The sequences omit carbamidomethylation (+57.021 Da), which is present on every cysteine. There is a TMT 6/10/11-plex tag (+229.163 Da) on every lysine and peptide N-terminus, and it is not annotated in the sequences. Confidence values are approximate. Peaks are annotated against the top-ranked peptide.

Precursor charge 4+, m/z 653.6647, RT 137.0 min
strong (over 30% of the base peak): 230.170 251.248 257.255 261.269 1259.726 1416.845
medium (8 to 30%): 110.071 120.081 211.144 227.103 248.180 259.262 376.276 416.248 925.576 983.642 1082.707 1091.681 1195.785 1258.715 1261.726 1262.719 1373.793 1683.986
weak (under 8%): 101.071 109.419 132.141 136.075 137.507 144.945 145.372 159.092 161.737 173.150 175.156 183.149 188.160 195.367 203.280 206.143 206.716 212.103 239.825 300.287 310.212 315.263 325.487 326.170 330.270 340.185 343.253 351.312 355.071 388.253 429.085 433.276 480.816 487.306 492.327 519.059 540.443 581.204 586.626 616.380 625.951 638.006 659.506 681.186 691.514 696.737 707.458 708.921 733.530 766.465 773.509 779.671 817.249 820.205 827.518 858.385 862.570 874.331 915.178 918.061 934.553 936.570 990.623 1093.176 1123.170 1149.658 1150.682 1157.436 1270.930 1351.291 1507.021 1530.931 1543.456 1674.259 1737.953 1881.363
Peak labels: 376.276 (y1 +K) | 733.530 (y2 +K) | 862.570 (y3 +E) | 990.623 (y4 +Q) | 1091.681 (y5 +T) | 1416.845 (y8 +PEV) | 708.921 (y8^2+) | 416.248 (b1 +W) | 773.509 (b2 +K) | 983.642 (b4 +PL) | 492.327 (b4^2+) | 1082.707 (b5 +V) | 1195.785 (b6 +L) | 487.306 (y4-17^2+) | 388.253 (a1) | 101.071 (imm. Q) | 159.092 (imm. W) | 230.170 (cleaved tag)
Likeliest peptide: WKPLVLPEVTQEKK (99%)
Modifications: only the fixed ones
Monoisotopic mass: 2610.6284 Da
Mass error: +0.5 ppm
Matched intensity: 26%
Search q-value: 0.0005
Source protein: Poly [ADP-ribose] polymerase (MGAL_10B032600, A0A8B6CYA7)
Taxon: Mytilus galloprovincialis
Residues the ladder does not order: P3-L4, P7-V9

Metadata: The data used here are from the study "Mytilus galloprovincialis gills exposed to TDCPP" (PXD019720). Sample: Mytilus galloprovincialis. Enzyme used for proteolysis: trypsin. The instrument was LTQ Orbitrap Elite.